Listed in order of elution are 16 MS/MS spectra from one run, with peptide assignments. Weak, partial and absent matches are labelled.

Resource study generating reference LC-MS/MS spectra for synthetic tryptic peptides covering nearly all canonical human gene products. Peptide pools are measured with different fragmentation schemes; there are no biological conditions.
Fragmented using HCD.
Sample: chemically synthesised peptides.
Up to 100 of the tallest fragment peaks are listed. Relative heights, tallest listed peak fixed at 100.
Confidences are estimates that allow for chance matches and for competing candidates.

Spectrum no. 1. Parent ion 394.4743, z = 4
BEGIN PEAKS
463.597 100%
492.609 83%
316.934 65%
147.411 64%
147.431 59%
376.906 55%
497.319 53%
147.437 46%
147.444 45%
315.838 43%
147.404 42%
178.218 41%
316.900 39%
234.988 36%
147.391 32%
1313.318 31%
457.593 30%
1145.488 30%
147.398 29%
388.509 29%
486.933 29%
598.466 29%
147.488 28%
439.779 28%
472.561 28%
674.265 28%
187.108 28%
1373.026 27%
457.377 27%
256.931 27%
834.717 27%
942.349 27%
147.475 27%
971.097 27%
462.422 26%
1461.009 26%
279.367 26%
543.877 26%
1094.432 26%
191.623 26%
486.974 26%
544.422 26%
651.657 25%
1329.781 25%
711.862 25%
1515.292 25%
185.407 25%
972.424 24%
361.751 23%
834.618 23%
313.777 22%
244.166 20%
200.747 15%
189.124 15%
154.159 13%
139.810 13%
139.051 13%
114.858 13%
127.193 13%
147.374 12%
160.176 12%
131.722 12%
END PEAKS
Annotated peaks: y2 +PK (244.17) | y4 +PR (497.32) | y12^3+ (463.60) | y13^3+ +S (492.61) | b2 +VS (187.11)
First choice: VSPRPSPTQQPRPK [90%]
Modified residues: none
Intensity explained: 15%

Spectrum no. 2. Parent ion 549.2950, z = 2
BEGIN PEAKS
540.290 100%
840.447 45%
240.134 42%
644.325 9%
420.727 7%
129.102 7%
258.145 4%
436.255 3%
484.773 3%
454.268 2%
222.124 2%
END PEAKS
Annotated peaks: y6 (644.33) | y8 +PV (840.45) | y8^2+ (420.73) | y9^2+ +K (484.77) | b2 +EK (258.15) | b4 +PV (454.27) | y1-H2O (129.10) | b2-H2O (240.13) | b4-H2O (436.26) | precursor-H2O^2+ (540.29)
First choice: EKPVPEEAAK [90%]
Modified residues: none
Intensity explained: 99%

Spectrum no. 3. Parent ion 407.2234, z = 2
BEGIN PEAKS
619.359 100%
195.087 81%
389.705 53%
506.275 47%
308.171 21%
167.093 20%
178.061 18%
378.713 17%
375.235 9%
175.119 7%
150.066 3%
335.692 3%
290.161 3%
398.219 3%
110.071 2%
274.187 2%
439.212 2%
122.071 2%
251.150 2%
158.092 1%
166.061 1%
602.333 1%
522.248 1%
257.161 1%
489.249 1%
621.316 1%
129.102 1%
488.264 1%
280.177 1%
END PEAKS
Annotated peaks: y1 +R (175.12) | y2 +V (274.19) | y3 +T (375.24) | y4 +M (506.28) | y5 +L (619.36) | y6^2+ +H (378.71) | b2 +GH (195.09) | b3 +L (308.17) | b4 +M (439.21) | y1-NH3 (158.09) | y2-NH3 (257.16) | y4-H2O (488.26) | y4-NH3 (489.25) | y5-NH3 (602.33) | b3-H2O (290.16) | b5-H2O (522.25) | b6-H2O (621.32) | a2 (167.09) | a3 (280.18) | precursor-H2O^2+ (398.22) | internal HL (251.15) | imm(H) (110.07)
First choice: GHLMTVR [99%]
Modified residues: none
Intensity explained: 80%

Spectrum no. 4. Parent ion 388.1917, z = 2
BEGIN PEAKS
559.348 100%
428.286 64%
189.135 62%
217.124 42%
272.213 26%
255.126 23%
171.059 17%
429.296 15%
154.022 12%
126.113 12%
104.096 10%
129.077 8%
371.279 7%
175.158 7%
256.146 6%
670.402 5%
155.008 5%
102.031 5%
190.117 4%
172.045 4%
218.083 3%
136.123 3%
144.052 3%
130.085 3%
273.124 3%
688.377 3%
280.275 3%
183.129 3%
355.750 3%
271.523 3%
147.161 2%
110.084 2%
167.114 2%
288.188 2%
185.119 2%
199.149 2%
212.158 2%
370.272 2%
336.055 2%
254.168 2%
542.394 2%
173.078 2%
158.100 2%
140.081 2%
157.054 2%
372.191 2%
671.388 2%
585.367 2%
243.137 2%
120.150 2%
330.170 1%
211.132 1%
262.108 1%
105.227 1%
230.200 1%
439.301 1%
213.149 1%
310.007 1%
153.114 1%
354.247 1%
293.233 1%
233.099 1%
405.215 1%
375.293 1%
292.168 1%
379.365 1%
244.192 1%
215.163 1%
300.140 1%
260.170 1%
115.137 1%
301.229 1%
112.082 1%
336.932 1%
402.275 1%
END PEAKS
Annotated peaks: none
First choice: SEMGVPR [60%]

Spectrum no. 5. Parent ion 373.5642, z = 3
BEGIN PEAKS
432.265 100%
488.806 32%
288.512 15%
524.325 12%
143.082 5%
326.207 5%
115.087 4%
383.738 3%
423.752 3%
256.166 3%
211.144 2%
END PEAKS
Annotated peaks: y7^2+ (383.74) | y8^2+ +P (432.27) | y8^3+ (288.51) | y9^2+ +L (488.81) | y9^3+ (326.21) | y10^2+ +A (524.33) | b2 +AA (143.08) | b3 +L (256.17) | y8-NH3^2+ (423.75) | a2 (115.09) | internal LP (211.14)
First choice: AALPAVRPAPR [90%]
Modified residues: none
Intensity explained: 100%

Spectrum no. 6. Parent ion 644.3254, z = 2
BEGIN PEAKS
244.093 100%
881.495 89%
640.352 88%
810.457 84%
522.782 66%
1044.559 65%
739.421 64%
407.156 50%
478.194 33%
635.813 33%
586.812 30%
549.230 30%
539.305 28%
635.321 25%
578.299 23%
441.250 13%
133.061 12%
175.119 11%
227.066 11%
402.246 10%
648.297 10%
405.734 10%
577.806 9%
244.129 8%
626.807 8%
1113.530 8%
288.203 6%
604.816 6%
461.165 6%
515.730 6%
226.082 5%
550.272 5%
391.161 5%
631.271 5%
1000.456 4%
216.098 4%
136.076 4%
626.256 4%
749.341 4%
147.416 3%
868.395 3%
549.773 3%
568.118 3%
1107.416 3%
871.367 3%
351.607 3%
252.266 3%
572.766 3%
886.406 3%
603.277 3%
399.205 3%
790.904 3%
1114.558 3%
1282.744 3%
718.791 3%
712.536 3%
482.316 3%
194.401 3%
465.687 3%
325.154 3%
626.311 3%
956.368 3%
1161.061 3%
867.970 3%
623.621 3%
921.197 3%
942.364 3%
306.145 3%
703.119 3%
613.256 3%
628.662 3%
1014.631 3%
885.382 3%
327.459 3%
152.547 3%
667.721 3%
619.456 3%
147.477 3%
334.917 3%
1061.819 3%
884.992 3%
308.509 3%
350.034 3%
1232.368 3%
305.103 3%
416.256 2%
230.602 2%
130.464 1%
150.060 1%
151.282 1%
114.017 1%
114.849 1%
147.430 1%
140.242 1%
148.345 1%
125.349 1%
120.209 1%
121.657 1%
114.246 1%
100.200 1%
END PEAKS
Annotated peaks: y1 +R (175.12) | y2 +I (288.20) | y3 +N (402.25) | y4 +H (539.31) | y5 +T (640.35) | y6 +V (739.42) | y7 +A (810.46) | y7^2+ (405.73) | y8 +A (881.50) | y8^2+ (441.25) | y9 +Y (1044.56) | y9^2+ (522.78) | y10^2+ +Q (586.81) | b2 +DQ (244.09) | b3 +Y (407.16) | b4 +A (478.19) | b5 +A (549.23) | b6 +V (648.30) | b7 +T (749.34) | b8 +H (886.41) | b9 +N (1000.46) | b10 +I (1113.53) | y10-H2O^2+ (577.81) | y10-NH3^2+ (578.30) | b2-H2O (226.08) | b2-NH3 (227.07) | b4-NH3 (461.17) | b6-NH3 (631.27) | b8-H2O (868.40) | a2 (216.10) | precursor-H2O^2+ (635.32) | precursor-NH3^2+ (635.81) | internal YAA (306.15) | imm(Y) (136.08)
First choice: DQYAAVTHNIR [99%]
Modified residues: none
Intensity explained: 83%

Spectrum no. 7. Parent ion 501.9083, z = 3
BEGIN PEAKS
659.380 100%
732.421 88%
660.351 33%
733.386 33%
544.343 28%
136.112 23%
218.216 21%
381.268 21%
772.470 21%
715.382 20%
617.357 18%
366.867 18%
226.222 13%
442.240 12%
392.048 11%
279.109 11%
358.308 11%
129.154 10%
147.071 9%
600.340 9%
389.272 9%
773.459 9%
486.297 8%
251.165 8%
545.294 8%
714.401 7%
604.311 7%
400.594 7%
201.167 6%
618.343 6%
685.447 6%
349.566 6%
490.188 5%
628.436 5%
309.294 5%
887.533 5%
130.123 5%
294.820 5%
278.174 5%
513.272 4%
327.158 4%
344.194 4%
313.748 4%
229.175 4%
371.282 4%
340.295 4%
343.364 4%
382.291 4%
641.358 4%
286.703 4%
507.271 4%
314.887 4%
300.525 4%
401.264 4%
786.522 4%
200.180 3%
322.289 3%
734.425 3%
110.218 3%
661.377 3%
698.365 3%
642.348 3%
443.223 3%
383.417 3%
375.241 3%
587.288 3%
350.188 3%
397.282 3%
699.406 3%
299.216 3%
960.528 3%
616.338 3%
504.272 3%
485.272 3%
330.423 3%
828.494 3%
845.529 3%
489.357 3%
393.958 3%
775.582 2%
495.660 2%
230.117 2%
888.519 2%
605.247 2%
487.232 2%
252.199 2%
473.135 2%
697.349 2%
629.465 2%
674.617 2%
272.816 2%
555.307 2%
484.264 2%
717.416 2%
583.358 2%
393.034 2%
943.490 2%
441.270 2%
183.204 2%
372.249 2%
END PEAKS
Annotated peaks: none
First choice: KPYNNDIDYYAK [60%]

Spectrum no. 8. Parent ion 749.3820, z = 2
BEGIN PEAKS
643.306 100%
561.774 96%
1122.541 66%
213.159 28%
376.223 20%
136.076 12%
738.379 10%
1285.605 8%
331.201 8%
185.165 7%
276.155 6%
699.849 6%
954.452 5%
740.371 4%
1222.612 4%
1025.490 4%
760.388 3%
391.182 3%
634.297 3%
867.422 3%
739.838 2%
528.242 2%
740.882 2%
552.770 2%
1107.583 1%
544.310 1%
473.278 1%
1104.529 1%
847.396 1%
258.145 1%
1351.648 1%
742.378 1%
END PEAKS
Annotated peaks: y2 +EK (276.16) | y3 +D (391.18) | y4 +H (528.24) | y6 +PL (738.38) | y7 +E (867.42) | y8 +S (954.45) | y9 +A (1025.49) | y10 +P (1122.54) | y10^2+ (561.77) | y11 +Y (1285.61) | y11^2+ (643.31) | y12^2+ +L (699.85) | b2 +VL (213.16) | b3 +Y (376.22) | b4 +P (473.28) | b5 +A (544.31) | b7 +SE (760.39) | b10 +PLH (1107.58) | b11 +D (1222.61) | b12 +E (1351.65) | y2-H2O (258.15) | y10-H2O (1104.53) | y10-H2O^2+ (552.77) | y11-H2O^2+ (634.30) | b7-H2O (742.38) | a2 (185.17) | precursor-H2O^2+ (740.37) | imm(Y) (136.08)
First choice: VLYPASEPLHDEK [99%]
Modified residues: none
Intensity explained: 97%

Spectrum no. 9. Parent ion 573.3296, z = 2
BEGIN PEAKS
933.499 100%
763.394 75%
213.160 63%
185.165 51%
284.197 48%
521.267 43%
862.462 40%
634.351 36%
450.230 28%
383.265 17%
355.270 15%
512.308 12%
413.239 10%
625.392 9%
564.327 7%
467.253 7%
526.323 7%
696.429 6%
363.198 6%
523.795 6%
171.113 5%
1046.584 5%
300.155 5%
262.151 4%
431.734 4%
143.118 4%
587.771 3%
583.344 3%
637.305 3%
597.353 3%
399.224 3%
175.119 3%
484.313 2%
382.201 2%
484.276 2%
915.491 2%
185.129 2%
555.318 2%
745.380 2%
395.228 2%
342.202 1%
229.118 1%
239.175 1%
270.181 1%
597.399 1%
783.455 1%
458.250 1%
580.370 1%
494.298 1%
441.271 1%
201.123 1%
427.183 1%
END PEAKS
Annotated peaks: y1 +R (175.12) | y2 +S (262.15) | y3 +T (363.20) | y4 +S (450.23) | y5 +A (521.27) | y6 +L (634.35) | y7 +E (763.39) | y7^2+ (382.20) | y8 +V (862.46) | y8^2+ (431.73) | y9 +A (933.50) | y9^2+ (467.25) | y10 +L (1046.58) | y10^2+ (523.80) | b2 +VL (213.16) | b3 +A (284.20) | b4 +V (383.27) | b5 +E (512.31) | b6 +L (625.39) | b7 +A (696.43) | b8 +S (783.46) | y7-H2O (745.38) | y9-H2O (915.49) | y9-H2O^2+ (458.25) | b5-H2O (494.30) | a2 (185.17) | a4 (355.27) | a5 (484.31) | a6 (597.40) | precursor-H2O^2+ (564.33) | internal AV-CO (143.12) | internal AV (171.11) | internal LA (185.13) | internal VE-CO (201.12) | internal VE (229.12) | internal AVE (300.16) | internal VEL (342.20) | internal LAVE (413.24)
First choice: VLAVELASTSR [99%]
Modified residues: none
Intensity explained: 95%

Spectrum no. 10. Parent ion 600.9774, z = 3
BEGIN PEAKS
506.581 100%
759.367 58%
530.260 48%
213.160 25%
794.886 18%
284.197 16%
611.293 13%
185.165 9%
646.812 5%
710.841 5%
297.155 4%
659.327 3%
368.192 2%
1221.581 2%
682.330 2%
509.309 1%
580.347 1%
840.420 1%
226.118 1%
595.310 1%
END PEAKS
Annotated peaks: y5 (659.33) | y10 (1221.58) | y10^2+ (611.29) | y11^2+ +A (646.81) | y12^2+ +A (682.33) | y13^2+ +G (710.84) | y14^2+ +P (759.37) | y14^3+ (506.58) | y15^2+ +A (794.89) | y15^3+ (530.26) | b2 +VL (213.16) | b3 +A (284.20) | b6 +PGA (509.31) | b7 +A (580.35) | a2 (185.17) | internal APG (226.12) | internal APGA (297.16)
First choice: VLAPGAAPFGNFPHYSR [90%]
Modified residues: none
Intensity explained: 99%

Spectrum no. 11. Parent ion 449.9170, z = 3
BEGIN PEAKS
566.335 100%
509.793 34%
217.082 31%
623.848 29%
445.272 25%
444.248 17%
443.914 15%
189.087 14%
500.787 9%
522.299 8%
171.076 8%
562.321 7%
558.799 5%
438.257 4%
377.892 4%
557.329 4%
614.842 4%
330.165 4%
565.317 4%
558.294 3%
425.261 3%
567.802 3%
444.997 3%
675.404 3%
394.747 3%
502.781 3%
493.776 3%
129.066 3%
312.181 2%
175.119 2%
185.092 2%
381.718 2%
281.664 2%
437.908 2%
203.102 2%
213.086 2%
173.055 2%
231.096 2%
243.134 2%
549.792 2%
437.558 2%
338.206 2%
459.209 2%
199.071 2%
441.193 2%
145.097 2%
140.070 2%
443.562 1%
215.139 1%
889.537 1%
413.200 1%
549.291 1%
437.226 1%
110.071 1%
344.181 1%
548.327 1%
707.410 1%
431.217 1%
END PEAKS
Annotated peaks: y1 +R (175.12) | y2 +H (312.18) | y3 +L (425.26) | y4 +H (562.32) | y4^2+ (281.66) | y5 +L (675.40) | y5^2+ (338.21) | y6^2+ +L (394.75) | y7 +T (889.54) | y7^2+ (445.27) | y8^2+ +E (509.79) | y9^2+ +L (566.34) | y9^3+ (377.89) | y10^2+ +D (623.85) | b2 +TD (217.08) | b3 +L (330.17) | b4 +E (459.21) | y8-H2O^2+ (500.79) | y9-H2O^2+ (557.33) | y10-H2O^2+ (614.84) | b2-H2O (199.07) | b4-H2O (441.19) | a2 (189.09) | precursor-H2O^3+ (443.91) | internal ET-CO (203.10) | internal ET-H2O (213.09) | internal TL (215.14) | internal ET (231.10) | internal LE (243.13) | internal LET (344.18) | imm(H) (110.07) | precursor-H2O^3+ isotope (444.25)
First choice: TDLETLLHLHR [99%]
Modified residues: none
Intensity explained: 82%

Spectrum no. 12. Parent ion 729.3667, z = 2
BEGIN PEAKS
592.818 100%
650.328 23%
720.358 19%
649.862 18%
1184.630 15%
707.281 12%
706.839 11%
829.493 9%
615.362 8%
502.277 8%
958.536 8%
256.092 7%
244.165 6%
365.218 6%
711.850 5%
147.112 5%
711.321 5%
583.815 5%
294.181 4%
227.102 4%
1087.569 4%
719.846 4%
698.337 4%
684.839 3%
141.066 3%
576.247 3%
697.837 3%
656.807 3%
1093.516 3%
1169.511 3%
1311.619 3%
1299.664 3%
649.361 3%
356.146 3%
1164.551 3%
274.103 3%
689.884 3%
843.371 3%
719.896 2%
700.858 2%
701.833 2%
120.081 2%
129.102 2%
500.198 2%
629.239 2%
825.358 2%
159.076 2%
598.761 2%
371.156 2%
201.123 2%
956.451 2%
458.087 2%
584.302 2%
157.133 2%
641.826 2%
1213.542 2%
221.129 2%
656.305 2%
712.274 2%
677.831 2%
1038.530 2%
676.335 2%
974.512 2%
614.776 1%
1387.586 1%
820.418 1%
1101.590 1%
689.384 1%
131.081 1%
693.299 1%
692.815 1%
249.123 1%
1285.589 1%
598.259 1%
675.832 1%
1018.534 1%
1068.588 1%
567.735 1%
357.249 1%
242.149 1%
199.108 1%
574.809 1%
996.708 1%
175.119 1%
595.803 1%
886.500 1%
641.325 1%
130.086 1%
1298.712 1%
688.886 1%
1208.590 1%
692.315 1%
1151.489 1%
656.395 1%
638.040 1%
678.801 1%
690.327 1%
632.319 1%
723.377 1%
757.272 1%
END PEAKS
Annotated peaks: y1 +K (147.11) | y2 +F (294.18) | y3 +A (365.22) | y4 +H (502.28) | y5 +L (615.36) | y7 +TI (829.49) | y8 +E (958.54) | y9 +E (1087.57) | y10 +P (1184.63) | y10^2+ (592.82) | y11 +D (1299.66) | y11^2+ (650.33) | y12^2+ +T (700.86) | b2 +GT (159.08) | b3 +D (274.10) | b4 +P (371.16) | b5 +E (500.20) | b6 +E (629.24) | b8 +TI (843.37) | b9 +L (956.45) | b10 +H (1093.52) | b11 +A (1164.55) | b12 +F (1311.62) | y1-H2O (129.10) | y1-NH3 (130.09) | y10-H2O^2+ (583.82) | y10-NH3^2+ (584.30) | y11-H2O^2+ (641.33) | y11-NH3^2+ (641.83) | b2-H2O (141.07) | b3-H2O (256.09) | b7-H2O (712.27) | b8-H2O (825.36) | a2 (131.08) | precursor-H2O^2+ (720.36) | internal PE-CO (199.11) | internal PE (227.10) | internal PEE (356.15) | imm(F) (120.08)
First choice: GTDPEETILHAFK [99%]
Modified residues: none
Intensity explained: 65%

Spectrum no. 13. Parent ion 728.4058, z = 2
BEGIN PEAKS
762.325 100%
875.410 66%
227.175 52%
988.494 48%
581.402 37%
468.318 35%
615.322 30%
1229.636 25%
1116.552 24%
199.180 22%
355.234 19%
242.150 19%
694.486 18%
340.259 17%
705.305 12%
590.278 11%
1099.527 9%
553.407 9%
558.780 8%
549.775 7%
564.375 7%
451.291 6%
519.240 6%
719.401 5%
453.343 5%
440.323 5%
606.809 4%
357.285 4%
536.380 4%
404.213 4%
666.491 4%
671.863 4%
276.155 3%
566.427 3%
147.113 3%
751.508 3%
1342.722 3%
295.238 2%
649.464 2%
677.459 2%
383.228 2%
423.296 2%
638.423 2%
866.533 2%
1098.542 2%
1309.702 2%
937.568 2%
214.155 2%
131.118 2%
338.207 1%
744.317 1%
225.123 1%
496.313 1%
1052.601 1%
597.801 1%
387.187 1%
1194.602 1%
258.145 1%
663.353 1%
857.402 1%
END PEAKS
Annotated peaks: y1 +K (147.11) | y2 +E (276.16) | y3 +Q (404.21) | y4 +D (519.24) | y5 +A (590.28) | y6 +D (705.31) | y7 +G (762.33) | y8 +L (875.41) | y9 +L (988.49) | y10 +Q (1116.55) | y10^2+ (558.78) | y11 +L (1229.64) | y11^2+ (615.32) | y12 +L (1342.72) | y12^2+ (671.86) | b2 +IL (227.18) | b3 +L (340.26) | b4 +Q (468.32) | b5 +L (581.40) | b6 +L (694.49) | b7 +G (751.51) | b8 +D (866.53) | b9 +A (937.57) | b10 +D (1052.60) | b12 +QE (1309.70) | y2-H2O (258.15) | y3-NH3 (387.19) | y7-H2O (744.32) | y8-H2O (857.40) | y10-H2O (1098.54) | y10-NH3 (1099.53) | y10-H2O^2+ (549.78) | y11-NH3^2+ (606.81) | y12-NH3^2+ (663.35) | b4-NH3 (451.29) | b5-NH3 (564.38) | b6-NH3 (677.46) | a2 (199.18) | a4 (440.32) | a5 (553.41) | a6 (666.49) | precursor-H2O^2+ (719.40) | internal LQ-CO (214.16) | internal LQ (242.15) | internal LLQ (355.23)
First choice: ILLQLLGDADQEK [99%]
Modified residues: none
Intensity explained: 95%

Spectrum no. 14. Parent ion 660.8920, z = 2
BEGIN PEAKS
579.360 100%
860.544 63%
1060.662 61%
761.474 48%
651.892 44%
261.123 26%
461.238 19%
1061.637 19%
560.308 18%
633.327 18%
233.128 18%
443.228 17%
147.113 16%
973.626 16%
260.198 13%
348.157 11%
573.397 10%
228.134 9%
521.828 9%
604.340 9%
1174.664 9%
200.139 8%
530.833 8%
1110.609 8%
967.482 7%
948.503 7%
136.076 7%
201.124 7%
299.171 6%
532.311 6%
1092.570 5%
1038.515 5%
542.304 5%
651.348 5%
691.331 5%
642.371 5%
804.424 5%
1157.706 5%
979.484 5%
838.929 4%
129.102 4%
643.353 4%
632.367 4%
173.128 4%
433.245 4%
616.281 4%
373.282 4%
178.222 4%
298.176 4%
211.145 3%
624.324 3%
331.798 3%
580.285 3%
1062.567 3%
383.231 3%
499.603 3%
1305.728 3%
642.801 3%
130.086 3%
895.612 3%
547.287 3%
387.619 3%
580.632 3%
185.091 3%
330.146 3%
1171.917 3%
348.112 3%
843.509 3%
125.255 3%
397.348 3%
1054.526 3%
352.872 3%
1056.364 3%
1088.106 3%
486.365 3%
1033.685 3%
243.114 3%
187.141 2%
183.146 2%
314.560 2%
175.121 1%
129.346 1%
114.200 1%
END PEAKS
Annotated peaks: y1 +K (147.11) | y2 +L (260.20) | y3 +I (373.28) | y4 +L (486.37) | y5 +S (573.40) | y7 +TS (761.47) | y8 +V (860.54) | y9 +I (973.63) | y10 +S (1060.66) | y10^2+ (530.83) | y11 +P (1157.71) | y11^2+ (579.36) | b2 +YP (261.12) | b3 +S (348.16) | b4 +I (461.24) | b5 +V (560.31) | b9 (948.50) | b11 +IL (1174.66) | y1-H2O (129.10) | y1-NH3 (130.09) | y10-H2O^2+ (521.83) | b2-H2O (243.11) | b3-H2O (330.15) | b4-H2O (443.23) | a2 (233.13) | a4 (433.25) | a5 (532.31) | precursor-H2O^2+ (651.89) | internal SI-CO (173.13) | internal PS (185.09) | internal SI (201.12) | internal PSI (298.18) | imm(Y) (136.08)
First choice: YPSIVTSSLILK [99%]
Modified residues: none
Intensity explained: 72%

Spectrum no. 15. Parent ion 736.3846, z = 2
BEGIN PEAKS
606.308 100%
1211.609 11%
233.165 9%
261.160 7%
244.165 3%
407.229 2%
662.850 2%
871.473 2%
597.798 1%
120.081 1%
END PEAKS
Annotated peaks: y2 +PK (244.17) | y3 +Y (407.23) | y7 (871.47) | y10 +PDQ (1211.61) | y10^2+ (606.31) | y11^2+ +L (662.85) | b2 +FL (261.16) | y10-NH3^2+ (597.80) | a2 (233.17) | imm(F) (120.08)
First choice: FLPDQGFFLYPK [90%]
Modified residues: none
Intensity explained: 100%

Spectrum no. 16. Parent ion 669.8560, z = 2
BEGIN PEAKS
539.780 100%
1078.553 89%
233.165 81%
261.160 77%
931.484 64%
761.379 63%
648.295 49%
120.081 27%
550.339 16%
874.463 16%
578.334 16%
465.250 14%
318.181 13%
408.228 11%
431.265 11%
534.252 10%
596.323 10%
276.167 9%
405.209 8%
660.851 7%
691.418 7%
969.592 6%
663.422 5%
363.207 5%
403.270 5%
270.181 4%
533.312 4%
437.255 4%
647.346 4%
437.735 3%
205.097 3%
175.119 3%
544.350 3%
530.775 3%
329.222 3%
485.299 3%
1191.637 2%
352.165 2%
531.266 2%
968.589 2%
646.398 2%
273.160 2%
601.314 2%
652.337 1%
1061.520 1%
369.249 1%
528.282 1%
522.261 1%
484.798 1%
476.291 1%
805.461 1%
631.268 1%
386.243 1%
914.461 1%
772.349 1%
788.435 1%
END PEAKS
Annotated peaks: y1 +R (175.12) | y2 +T (276.17) | y3 +E (405.21) | y4 +E (534.25) | y5 +N (648.30) | y6 +L (761.38) | y7 +L (874.46) | y7^2+ (437.74) | y8 +G (931.48) | y9 +F (1078.55) | y9^2+ (539.78) | y10 +L (1191.64) | y10^2+ (596.32) | b2 +FL (261.16) | b3 +F (408.23) | b4 +G (465.25) | b5 +L (578.33) | b6 +L (691.42) | b7 +N (805.46) | y5-NH3 (631.27) | y8-NH3 (914.46) | y9-NH3 (1061.52) | y9-H2O^2+ (530.78) | y9-NH3^2+ (531.27) | b7-NH3 (788.44) | a2 (233.17) | a4 (437.26) | a5 (550.34) | a6 (663.42) | precursor-H2O^2+ (660.85) | internal FG (205.10) | internal LFG (318.18) | internal LFGL (431.27) | imm(F) (120.08)
First choice: FLFGLLNEETR [99%]
Modified residues: none
Intensity explained: 93%